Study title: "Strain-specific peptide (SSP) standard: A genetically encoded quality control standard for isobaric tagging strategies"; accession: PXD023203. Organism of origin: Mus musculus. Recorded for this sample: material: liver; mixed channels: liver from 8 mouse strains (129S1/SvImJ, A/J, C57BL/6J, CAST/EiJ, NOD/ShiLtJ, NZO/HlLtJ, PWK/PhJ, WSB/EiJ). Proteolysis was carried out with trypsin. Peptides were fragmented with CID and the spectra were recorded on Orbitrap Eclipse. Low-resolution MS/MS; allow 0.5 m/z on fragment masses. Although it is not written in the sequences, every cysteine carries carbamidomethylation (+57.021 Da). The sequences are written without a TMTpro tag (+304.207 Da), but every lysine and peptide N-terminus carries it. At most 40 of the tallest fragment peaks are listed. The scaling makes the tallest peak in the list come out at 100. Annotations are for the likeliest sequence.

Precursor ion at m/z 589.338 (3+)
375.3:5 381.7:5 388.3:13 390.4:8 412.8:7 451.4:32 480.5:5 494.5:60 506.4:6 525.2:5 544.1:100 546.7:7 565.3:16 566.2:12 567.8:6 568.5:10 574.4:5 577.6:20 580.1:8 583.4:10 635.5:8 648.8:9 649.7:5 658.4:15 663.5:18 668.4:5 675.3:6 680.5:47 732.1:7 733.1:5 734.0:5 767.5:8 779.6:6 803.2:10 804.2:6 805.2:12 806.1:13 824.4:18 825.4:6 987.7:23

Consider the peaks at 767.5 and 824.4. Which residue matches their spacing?
Gap 56.9: glycine (G), residue mass 57.0.

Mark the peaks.
451.4 -> y1+, 565.3 -> y2+, 680.5 -> y3+, 779.6 -> y4+, 390.4 -> y4++, 668.4 -> b3+, 767.5 -> b4+, 824.4 -> b5+, 412.8 -> b5++, 987.7 -> b6+, 494.5 -> b6++, 544.1 -> b7++, 658.4 -> b9++, 663.5 -> y3-NH3+, 583.4 -> precursor-H2O+++, 825.4 -> b5+ M+1

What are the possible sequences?
#1 YISVGYVDNK: firm, 99%

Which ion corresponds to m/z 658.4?
For m/z 658.4, the assignment is b9++: the first 9 residues (YISVGYVDN), charge 2+.